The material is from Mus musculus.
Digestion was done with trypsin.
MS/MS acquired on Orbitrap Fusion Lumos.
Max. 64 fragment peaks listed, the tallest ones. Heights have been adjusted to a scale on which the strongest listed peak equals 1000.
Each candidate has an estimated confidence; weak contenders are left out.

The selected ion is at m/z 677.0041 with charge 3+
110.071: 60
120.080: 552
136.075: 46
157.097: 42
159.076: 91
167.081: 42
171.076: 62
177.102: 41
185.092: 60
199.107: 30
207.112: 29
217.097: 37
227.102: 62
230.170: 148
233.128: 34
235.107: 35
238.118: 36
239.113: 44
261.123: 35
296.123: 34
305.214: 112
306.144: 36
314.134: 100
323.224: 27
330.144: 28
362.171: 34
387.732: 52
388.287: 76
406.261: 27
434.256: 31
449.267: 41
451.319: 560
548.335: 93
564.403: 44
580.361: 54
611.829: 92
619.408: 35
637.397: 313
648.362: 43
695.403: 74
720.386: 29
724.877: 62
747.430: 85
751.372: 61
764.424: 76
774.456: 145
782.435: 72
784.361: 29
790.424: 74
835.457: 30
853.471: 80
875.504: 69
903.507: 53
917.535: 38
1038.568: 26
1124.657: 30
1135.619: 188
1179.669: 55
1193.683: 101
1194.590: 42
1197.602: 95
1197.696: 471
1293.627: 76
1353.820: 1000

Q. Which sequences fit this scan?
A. TGFSTSPESPYTHWK(tmtpro) (prob. 99%)

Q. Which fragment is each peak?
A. {"451.319": "y1", "637.397": "y2", "774.456": "y3", "387.732": "y3^2+", "875.504": "y4", "1038.568": "y5", "1135.619": "y6", "611.829": "y7^2+", "724.877": "y9^2+", "159.076": "b2", "306.144": "b3", "296.123": "internal SPE-18", "314.134": "internal SPE", "362.171": "internal PYT", "110.071": "Imm-H", "120.080": "Imm-F", "136.075": "Imm-Y", "305.214": "whole tag"}

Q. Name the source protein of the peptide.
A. Protein arginine N-methyltransferase 1 (Prmt1, Q9JIF0), residues 299 to 313.

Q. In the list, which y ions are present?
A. y1, y2, y3, y4, y5, y6, y7 and y9.

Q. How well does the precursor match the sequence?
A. Error -0.4 ppm vs. calculated m/z 677.0044.

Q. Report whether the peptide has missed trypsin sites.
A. No missed cleavages.